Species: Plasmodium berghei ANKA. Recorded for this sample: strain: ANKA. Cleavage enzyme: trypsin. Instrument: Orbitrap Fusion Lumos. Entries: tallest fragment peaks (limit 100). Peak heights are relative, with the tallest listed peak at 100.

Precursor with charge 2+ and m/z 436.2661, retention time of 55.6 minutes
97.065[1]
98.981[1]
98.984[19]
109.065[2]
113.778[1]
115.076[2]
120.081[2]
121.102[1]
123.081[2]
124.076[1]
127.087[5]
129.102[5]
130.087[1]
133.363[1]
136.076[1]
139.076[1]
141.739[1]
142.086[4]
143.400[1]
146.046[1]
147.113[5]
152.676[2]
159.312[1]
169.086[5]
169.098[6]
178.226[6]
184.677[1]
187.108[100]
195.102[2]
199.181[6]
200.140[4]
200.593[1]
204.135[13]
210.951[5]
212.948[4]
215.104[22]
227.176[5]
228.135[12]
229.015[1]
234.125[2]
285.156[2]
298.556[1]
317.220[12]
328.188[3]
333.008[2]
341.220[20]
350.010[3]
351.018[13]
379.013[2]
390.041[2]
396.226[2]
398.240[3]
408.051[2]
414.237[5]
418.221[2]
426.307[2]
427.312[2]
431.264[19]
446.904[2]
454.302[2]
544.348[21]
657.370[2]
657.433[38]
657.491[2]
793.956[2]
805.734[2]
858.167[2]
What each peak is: 147.113 y1, 204.135 y2, 317.220 y3, 431.264 y4, 544.348 y5, 657.433 y6, 215.104 b2, 328.188 b3, 129.102 y1-H2O, 130.087 y1-NH3, 414.237 y4-NH3, 187.108 a2, 199.181 int(LI-CO), 200.140 int(IN-CO), 227.176 int(LI), 228.135 int(IN), 285.156 int(NLG), 341.220 int(LIN), 398.240 int(INLG), 454.302 int(LINL)
Peptide call: DVLINLGK
Estimated confidence: 0.99
PTMs: none
Chemical formula: C39H70N10O12
Intensity explained: 69%
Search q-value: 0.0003
Protein match: 2-oxoglutarate dehydrogenase E1 component, putative (PBANKA_0710100, A0A509AHD6)
Organism: Plasmodium berghei
Stretches of unproven order: D1-V2